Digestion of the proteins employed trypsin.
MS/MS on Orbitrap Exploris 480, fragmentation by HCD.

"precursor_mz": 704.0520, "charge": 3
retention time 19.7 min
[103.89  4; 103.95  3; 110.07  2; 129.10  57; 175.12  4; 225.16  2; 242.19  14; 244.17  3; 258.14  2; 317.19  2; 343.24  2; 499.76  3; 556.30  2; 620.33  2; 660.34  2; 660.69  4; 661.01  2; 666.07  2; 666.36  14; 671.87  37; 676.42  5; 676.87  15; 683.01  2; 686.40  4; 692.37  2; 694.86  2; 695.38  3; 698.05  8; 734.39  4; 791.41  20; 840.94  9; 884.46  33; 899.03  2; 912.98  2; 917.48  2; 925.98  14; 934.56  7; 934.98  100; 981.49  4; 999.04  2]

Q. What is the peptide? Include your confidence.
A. LKTSVNDLQLPNRNAEAAR
Posterior probability: 0.99
Also possible: nothing close

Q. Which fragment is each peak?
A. y1 = 175.12 | b2-NH3 = 225.16 | b2 = 242.19 | y3 = 317.19 | b3 = 343.24 | y9++ = 499.76 | y10++ = 556.30 | y11++ = 620.33 | y18+++ = 666.36 | y12++ = 676.87 | precursor-H2O+++ = 698.05 | y13++ = 734.39 | y14++ = 791.41 | y15++ = 840.94 | y16++ = 884.46 | y17-H2O++ = 925.98 | y17++ = 934.98 | y9-NH3 = 981.49